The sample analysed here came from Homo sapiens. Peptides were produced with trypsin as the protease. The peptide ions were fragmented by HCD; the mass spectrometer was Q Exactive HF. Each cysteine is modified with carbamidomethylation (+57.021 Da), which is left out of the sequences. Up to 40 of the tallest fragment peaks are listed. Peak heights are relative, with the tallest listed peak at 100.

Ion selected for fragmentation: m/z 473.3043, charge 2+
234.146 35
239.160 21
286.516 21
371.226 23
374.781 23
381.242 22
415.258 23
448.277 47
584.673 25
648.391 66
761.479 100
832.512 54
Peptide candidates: {"LALK[+72.0211]TLSK": "probable"}
Modifications: lactylation on K4
Formula: C43H80N10O13
Theoretical neutral mass: 944.5906 Da
Error: +3.6 ppm
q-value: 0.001
Measured neutral mass: 944.594 Da
Order taken from the database: T5-L6, S7-K8
Assignments:
- y6, 761.479
- y5, 648.391
- y7, 832.512
- y4, 448.277
- y2, 234.146
- int(LK[+72.0211]T), 415.258
- y6²⁺, 381.242